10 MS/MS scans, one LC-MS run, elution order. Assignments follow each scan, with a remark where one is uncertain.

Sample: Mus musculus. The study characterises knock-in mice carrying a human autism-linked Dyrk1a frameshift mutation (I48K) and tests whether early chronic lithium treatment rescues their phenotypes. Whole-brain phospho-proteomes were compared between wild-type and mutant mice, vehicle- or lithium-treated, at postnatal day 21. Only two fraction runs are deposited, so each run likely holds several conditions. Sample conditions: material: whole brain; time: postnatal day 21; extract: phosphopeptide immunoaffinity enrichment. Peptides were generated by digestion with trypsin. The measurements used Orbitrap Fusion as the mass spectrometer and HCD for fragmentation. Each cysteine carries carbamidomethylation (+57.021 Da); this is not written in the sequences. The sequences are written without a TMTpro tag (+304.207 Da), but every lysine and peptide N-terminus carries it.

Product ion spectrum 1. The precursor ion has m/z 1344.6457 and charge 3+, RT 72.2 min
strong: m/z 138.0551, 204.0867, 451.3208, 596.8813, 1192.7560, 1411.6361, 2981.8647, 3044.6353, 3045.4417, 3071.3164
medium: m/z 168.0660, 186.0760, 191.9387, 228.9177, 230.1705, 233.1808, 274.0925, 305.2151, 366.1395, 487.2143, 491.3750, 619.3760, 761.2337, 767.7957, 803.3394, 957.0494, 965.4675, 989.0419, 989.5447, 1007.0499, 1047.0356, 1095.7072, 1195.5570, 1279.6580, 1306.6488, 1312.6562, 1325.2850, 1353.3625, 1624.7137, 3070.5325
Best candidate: GGSLGCQ[Deamidated]TETDPDTQSPPY[Phospho]M[Oxidation]GATSPPKDK 90%
Error: +3.8 ppm; Explained intensity: 35%; Protein: Protein piccolo (Pclo, Q9QYX7)
Annotation: intact tag = 305.2151; y1 = 451.3208; y5 2+ = 596.8813; b4 = 619.3760; b7 = 965.4675; y13 2+ = 1047.0356; y4 = 1095.7072; y5 = 1192.7560; b9 = 1195.5570; b11 = 1411.6361

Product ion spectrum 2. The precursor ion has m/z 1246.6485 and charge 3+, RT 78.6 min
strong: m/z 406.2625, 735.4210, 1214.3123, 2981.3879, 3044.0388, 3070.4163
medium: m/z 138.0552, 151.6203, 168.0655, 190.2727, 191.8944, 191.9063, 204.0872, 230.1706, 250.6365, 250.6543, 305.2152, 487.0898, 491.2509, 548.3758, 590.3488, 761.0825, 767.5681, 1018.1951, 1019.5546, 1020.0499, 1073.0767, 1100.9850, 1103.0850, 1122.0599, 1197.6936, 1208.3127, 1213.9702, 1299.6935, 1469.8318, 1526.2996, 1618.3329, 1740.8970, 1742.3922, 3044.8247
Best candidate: TPSPPEEPSPLPS[Phospho]PTASPN[Deamidated]HTLAPASPAPVRPR 55% or something unlisted 45%
Annotation: intact tag = 305.2152; b1 = 406.2625; b3 = 590.3488; y14 2+ = 735.4210; y20 2+ = 1019.5546; y20 2+ 13C = 1020.0499; precursor-H3PO4 3+ = 1213.9702; y26-H3PO4 2+ = 1299.6935; y14 = 1469.8318

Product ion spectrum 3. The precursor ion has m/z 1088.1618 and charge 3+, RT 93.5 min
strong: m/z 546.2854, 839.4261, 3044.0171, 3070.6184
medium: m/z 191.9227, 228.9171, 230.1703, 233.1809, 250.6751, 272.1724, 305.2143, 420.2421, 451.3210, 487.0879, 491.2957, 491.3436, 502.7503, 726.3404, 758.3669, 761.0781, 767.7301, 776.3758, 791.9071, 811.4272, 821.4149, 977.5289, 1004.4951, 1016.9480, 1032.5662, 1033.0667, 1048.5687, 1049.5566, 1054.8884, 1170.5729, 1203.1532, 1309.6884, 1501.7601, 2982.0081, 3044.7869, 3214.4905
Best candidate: unidentified

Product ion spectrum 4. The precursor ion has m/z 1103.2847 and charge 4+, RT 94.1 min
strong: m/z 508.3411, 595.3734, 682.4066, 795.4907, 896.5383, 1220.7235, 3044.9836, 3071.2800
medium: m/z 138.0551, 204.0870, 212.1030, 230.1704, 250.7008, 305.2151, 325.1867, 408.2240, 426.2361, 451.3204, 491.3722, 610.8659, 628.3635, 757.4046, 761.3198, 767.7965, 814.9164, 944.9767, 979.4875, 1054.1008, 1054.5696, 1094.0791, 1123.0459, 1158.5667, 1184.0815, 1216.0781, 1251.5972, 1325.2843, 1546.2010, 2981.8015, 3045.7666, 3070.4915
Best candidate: STSENKEEDM[Oxidation]LS[Phospho]GTEADAGCGLSDPNLTLSSGK picked at isotope +1 85% or STSENKEEDM[Oxidation]LSGT[Phospho]EADAGCGLSDPNLTLSSGK picked at isotope +1 10%
Same sequence; the site is what is uncertain.
Explained intensity: 64%; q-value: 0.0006; Protein: Leucine-rich repeat-containing protein 47 (Lrrc47, Q505F5)
Annotation, taking the likeliest candidate: internal PN = 212.1030; intact tag = 305.2151; internal PNL = 325.1867; internal PNLT = 426.2361; y1 = 451.3204; y2 = 508.3411; y3 = 595.3734; y9 2+ = 610.8659; b6 2+ = 628.3635; y4 = 682.4066; b8 2+ = 757.4046; y5 = 795.4907; b9 2+ = 814.9164; y6 = 896.5383; b11 2+ = 944.9767; b12-H3PO4 2+ = 979.4875; b15-H3PO4 2+ = 1123.0459; b16-H3PO4 2+ = 1158.5667; b17-H3PO4 2+ = 1216.0781; y9 = 1220.7235; b18-H3PO4 2+ = 1251.5972; b24-H3PO4 2+ = 1546.2010

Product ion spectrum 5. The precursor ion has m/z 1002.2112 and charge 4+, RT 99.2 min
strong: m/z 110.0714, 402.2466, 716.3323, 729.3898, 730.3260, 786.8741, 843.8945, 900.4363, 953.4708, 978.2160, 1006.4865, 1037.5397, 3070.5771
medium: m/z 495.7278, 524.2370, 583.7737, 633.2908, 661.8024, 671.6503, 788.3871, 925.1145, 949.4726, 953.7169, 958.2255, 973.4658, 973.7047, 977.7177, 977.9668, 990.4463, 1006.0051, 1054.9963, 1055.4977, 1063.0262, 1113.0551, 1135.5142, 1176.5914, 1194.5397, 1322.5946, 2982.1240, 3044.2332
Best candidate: SGHSDSN[Deamidated]GFAGHINLPDLVQQSHS[Phospho]PAGT[Phospho]PTEGLGR 90%
Error: +3.5 ppm; Explained intensity: 64%; Protein: Traf2 and NCK-interacting protein kinase (Tnik, P83510)
Annotation: imm. H = 110.0714; y4 = 402.2466; b7 2+ = 495.7278; b8 2+ = 524.2370; b10 2+ = 633.2908; b11 2+ = 661.8024; y7 = 729.3898; b12 2+ = 730.3260; b13 2+ = 786.8741; b5 = 788.3871; b14 2+ = 843.8945; b15 2+ = 900.4363; precursor-H3PO4 4+ = 977.7177; precursor-H3PO4 4+ 13C = 977.9668; precursor-H3PO4 4+ 13C2 = 978.2160; b7 = 990.4463; y11-H3PO4 = 1037.5397; y20-H3PO4 2+ = 1054.9963; y20-H3PO4 2+ 13C = 1055.4977; b18 2+ = 1063.0262; y11 = 1135.5142; b20 2+ = 1176.5914; b9 = 1194.5397; b11 = 1322.5946

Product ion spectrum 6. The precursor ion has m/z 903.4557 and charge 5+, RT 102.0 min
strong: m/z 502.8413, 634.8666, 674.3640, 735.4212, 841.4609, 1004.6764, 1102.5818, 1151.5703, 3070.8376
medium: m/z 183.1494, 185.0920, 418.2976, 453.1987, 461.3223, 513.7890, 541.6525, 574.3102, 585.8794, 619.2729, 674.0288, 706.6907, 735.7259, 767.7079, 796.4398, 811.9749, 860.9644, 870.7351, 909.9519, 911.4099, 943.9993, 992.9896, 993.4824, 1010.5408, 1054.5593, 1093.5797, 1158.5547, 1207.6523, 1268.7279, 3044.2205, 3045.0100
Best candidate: IAKT[Phospho]PS[Phospho]PPEEPS[Phospho]PLPSPTASPNHTLAPASPAPVRPR 25% or IAKT[Phospho]PS[Phospho]PPEEPSPLPSPTAS[Phospho]PNHTLAPASPAPVRPR 15% or IAKT[Phospho]PS[Phospho]PPEEPSPLPS[Phospho]PTASPNHTLAPASPAPVRPR 10% or something unlisted 50%
Same sequence; the site is what is uncertain.
Annotation, taking the likeliest candidate: internal PS = 185.0920; b1 = 418.2976; internal PPEE = 453.1987; b3 2+ = 461.3223; b4-H3PO4 2+ = 502.8413; b6-H3PO4 2+ = 634.8666; y14 2+ = 735.4212; b9-H3PO4 2+ = 796.4398; b10-H3PO4 2+ = 860.9644; b10 2+ = 909.9519; b12-H3PO4 2+ = 992.9896; b12-H3PO4 2+ 13C = 993.4824; b4-H3PO4 = 1004.6764; y20-NH3 2+ = 1010.5408; y22-NH3 2+ = 1102.5818; y24-NH3 2+ = 1207.6523; b6-H3PO4 = 1268.7279

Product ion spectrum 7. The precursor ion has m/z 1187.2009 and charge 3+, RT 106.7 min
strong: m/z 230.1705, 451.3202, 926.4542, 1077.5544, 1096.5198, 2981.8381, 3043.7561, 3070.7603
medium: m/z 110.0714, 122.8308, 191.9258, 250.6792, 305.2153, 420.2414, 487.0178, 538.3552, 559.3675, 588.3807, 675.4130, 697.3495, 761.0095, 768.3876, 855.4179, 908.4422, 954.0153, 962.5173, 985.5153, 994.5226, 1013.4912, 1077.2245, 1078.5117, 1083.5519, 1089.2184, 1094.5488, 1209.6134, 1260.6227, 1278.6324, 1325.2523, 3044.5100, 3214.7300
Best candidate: DYNASAST[Phospho]IS[Phospho]PPS[Phospho]SM[Oxidation]EEDKFSK 45% or DYNASAST[Phospho]IS[Phospho]PPSS[Phospho]M[Oxidation]EEDKFSK 45%
Same sequence; the site is what is uncertain.
Protein: Microtubule-associated protein 1B (Map1b, P14873)
Annotation, taking the likeliest candidate: intact tag = 305.2153; b1 = 420.2414; y1 = 451.3202; y2 = 538.3552; y4 2+ = 559.3675; b3 = 697.3495; b4 = 768.3876; b5 = 855.4179; b6-H2O = 908.4422; b6 = 926.4542; y12-H3PO4 2+ = 994.5226; b7 = 1013.4912; b8-H3PO4 = 1096.5198; b9-H3PO4 = 1209.6134

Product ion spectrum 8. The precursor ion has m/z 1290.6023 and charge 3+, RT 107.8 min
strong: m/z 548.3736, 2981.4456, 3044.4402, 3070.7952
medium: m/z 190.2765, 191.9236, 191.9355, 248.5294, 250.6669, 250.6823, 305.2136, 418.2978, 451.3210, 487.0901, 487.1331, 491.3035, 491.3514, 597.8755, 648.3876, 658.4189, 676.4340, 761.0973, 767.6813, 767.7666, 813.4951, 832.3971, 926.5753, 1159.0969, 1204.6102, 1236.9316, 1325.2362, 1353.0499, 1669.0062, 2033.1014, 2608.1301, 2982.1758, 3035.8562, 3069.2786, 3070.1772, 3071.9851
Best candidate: LTETM[Oxidation]T[Phospho]NVLEGDSMDQDVES[Phospho]PVAIHQPK picked at isotope +1 25% or LTET[Phospho]M[Oxidation]TNVLEGDSMDQDVES[Phospho]PVAIHQPK picked at isotope +1 25% or LTETM[Oxidation]TNVLEGDS[Phospho]MDQDVES[Phospho]PVAIHQPK picked at isotope +1 10% or LTETM[Oxidation]T[Phospho]NVLEGDS[Phospho]MDQDVESPVAIHQPK picked at isotope +1 10% or something unlisted 30%
Same sequence; the site is what is uncertain.
Annotation, taking the likeliest candidate: intact tag = 305.2136; b1 = 418.2978; y1 = 451.3210; a2 = 491.3514; y2 = 548.3736; b3 = 648.3876; y3-H2O = 658.4189; y3 = 676.4340; y4 = 813.4951; y5 = 926.5753

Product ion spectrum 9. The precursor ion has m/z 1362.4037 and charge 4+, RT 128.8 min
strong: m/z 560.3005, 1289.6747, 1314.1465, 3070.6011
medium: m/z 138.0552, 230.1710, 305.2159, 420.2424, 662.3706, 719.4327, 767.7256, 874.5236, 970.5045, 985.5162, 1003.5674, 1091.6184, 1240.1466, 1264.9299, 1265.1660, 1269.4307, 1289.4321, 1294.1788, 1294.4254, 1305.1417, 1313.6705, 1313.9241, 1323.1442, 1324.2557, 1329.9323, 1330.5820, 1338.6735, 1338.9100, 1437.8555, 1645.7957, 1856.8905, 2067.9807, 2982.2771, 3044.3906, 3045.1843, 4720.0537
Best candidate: EIDVLEFGES[Phospho]APAASKENSAAPS[Phospho]PGRPQS[Phospho]AS[Phospho]PAKEEQK 10% or EIDVLEFGESAPAAS[Phospho]KENSAAPS[Phospho]PGRPQS[Phospho]AS[Phospho]PAKEEQK 10% or EIDVLEFGESAPAASKENS[Phospho]AAPS[Phospho]PGRPQS[Phospho]AS[Phospho]PAKEEQK 10% or EIDVLEFGES[Phospho]APAAS[Phospho]KENSAAPSPGRPQS[Phospho]AS[Phospho]PAKEEQK 5% or something unlisted 65%
Same sequence; the site is what is uncertain.
Annotation, taking the likeliest candidate: intact tag = 305.2159; b3 = 662.3706; y7 2+ = 719.4327; b5 = 874.5236; y12-H3PO4 2+ = 985.5162; b6 = 1003.5674; b19-H2O 2+ = 1323.1442; y7 = 1437.8555

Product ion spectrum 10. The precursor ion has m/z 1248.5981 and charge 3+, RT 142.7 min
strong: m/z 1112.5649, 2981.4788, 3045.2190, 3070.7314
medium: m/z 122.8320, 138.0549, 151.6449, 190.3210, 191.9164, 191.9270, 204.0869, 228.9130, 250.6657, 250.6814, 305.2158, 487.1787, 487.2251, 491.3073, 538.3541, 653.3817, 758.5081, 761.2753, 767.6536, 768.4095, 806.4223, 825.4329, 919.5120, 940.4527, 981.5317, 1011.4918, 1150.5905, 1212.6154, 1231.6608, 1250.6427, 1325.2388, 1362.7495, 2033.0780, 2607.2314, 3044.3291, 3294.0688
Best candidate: GSDELLSGSVLS[Phospho]SPNSNMSGMVVTANGN[Deamidated]DSK 90%
Error: +4.3 ppm; Explained intensity: 18%; Protein: Polypyrimidine tract-binding protein 2 (Ptbp2, Q91Z31)
Annotation: intact tag = 305.2158; y2 = 538.3541; y3 = 653.3817; y4 = 768.4095; b5 = 806.4223; y5 = 825.4329; b6 = 919.5120; b9 = 1150.5905; b10-H2O = 1231.6608; b11 = 1362.7495